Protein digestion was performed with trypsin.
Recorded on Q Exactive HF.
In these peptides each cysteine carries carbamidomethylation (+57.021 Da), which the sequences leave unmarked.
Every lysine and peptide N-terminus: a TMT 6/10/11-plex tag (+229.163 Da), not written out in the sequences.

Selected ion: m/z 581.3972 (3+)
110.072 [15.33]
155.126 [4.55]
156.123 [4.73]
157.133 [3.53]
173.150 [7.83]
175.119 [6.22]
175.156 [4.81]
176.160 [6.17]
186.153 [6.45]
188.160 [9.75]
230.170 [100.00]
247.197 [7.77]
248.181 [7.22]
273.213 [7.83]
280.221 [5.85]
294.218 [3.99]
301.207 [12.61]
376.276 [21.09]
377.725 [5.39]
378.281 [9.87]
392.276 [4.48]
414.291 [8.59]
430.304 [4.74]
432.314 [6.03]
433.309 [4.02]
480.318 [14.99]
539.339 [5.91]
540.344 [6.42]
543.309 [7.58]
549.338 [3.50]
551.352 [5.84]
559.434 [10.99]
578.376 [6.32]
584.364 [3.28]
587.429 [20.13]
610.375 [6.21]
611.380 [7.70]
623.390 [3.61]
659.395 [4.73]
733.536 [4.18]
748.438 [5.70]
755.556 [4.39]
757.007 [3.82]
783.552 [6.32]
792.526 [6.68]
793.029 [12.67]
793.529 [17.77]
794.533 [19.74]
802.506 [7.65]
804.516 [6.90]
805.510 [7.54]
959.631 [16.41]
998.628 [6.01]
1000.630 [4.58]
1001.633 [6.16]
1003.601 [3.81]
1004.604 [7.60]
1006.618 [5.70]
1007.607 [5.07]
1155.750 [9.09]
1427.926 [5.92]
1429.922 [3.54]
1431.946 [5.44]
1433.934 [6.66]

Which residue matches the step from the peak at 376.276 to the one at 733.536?
The gap is 357.260, which matches lysine (K) with a TMT 6/10/11-plex tag, residue mass 357.258.

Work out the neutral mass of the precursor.
Computed: 1741.170 Da. Method: (m/z − 1.00728) × 3.

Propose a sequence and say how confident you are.
#1 KPVPEKK (prob. 0.95)

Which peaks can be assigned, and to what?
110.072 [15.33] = unassigned
155.126 [4.55] = unassigned
156.123 [4.73] = unassigned
157.133 [3.53] = unassigned
173.150 [7.83] = unassigned
175.119 [6.22] = unassigned
175.156 [4.81] = unassigned
176.160 [6.17] = unassigned
186.153 [6.45] = unassigned
188.160 [9.75] = unassigned
230.170 [100.00] = whole tag
247.197 [7.77] = unassigned
248.181 [7.22] = unassigned
273.213 [7.83] = unassigned
280.221 [5.85] = unassigned
294.218 [3.99] = b1^2
301.207 [12.61] = unassigned
376.276 [21.09] = y1
377.725 [5.39] = unassigned
378.281 [9.87] = unassigned
392.276 [4.48] = b3^2
414.291 [8.59] = unassigned
430.304 [4.74] = unassigned
432.314 [6.03] = unassigned
433.309 [4.02] = unassigned
480.318 [14.99] = y4^2
539.339 [5.91] = unassigned
540.344 [6.42] = unassigned
543.309 [7.58] = unassigned
549.338 [3.50] = unassigned
551.352 [5.84] = unassigned
559.434 [10.99] = a1
578.376 [6.32] = y6^2
584.364 [3.28] = PEK internal
587.429 [20.13] = b1
610.375 [6.21] = unassigned
611.380 [7.70] = unassigned
623.390 [3.61] = unassigned
659.395 [4.73] = unassigned
733.536 [4.18] = y2
748.438 [5.70] = unassigned
755.556 [4.39] = a3
757.007 [3.82] = unassigned
783.552 [6.32] = b3
792.526 [6.68] = unassigned
793.029 [12.67] = unassigned
793.529 [17.77] = unassigned
794.533 [19.74] = unassigned
802.506 [7.65] = unassigned
804.516 [6.90] = unassigned
805.510 [7.54] = unassigned
959.631 [16.41] = y4
998.628 [6.01] = unassigned
1000.630 [4.58] = unassigned
1001.633 [6.16] = unassigned
1003.601 [3.81] = unassigned
1004.604 [7.60] = unassigned
1006.618 [5.70] = unassigned
1007.607 [5.07] = unassigned
1155.750 [9.09] = y6
1427.926 [5.92] = unassigned
1429.922 [3.54] = unassigned
1431.946 [5.44] = unassigned
1433.934 [6.66] = unassigned